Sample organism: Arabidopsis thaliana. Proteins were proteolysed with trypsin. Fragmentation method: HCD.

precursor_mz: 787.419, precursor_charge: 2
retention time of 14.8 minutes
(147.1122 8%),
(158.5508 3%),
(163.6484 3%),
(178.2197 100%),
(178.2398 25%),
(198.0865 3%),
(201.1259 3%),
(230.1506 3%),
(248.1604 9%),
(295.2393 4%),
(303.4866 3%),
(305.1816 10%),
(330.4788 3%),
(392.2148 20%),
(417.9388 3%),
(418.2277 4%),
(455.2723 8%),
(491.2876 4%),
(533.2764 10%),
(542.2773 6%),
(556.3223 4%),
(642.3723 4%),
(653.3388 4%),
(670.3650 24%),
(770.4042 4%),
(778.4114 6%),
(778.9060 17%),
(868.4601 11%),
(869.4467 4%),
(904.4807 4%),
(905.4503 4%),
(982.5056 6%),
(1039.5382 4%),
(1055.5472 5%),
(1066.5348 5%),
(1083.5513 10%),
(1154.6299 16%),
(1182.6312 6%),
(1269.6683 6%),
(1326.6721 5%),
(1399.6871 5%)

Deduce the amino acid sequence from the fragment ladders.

Neutral mass 1572.823 Da (precursor m/z 787.419, 2+).

y ions read from the C-terminal end; the starting point is water plus a proton (19.018):
y1 147.1122: +128.0944 = K
y2 248.1604: +101.0482 = T
y3 305.1816: +57.0212 = G
y4 392.2148: +87.0332 = S
y5 491.2876: +99.0728 = V
y(n) 904.4807: +413.1931 = an unread stretch
Gap from the last y ion to MH+: 669.35 = an unread stretch

Reading from the N-terminal end, the b series starts at a proton (1.007):
b(n) 455.2723: +454.2650 = an unread stretch
b(n) 556.3223: +101.0500 = T
b(n) 670.3650: +114.0427 = N
b(n) 868.4601: +198.0951 = perhaps P + T (order unknown)
b(n) 982.5056: +114.0455 = N
b(n) 1083.5513: +101.0457 = T
b(n) 1182.6312: +99.0799 = V
b(n) 1269.6683: +87.0371 = S
b(n) 1326.6721: +57.0038 = G
Step from the final b ion to the whole peptide (MH+ - H2O): 229.15 = perhaps K + T (order unknown)

The steps fix <454.2650>TN<198.0951>NTVSGTK, where a mass stands for residues that they leave open.

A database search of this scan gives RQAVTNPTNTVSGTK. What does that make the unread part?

The gap of 454.2650 is RQAV, calculated 454.265.
The gap of 198.0951 is PT, calculated 198.100.
Peptide mass: 1572.822 Da (calculated).

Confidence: 99%
Peak assignments: y1 (147.11), y2-H2O (230.15), y2 (248.16), y3 (305.18), y4 (392.21), b4 (455.27), y5 (491.29), b10-H2O++ (533.28), b10++ (542.28), b5 (556.32), a6 (642.37), b6-NH3 (653.34), b6 (670.37), precursor-H2O++ (778.41), precursor-NH3++ (778.91), b8 (868.46), y9 (904.48), b9 (982.51), b10-NH3 (1066.53), b10 (1083.55), a11 (1154.63), b11 (1182.63), b12 (1269.67), b13 (1326.67)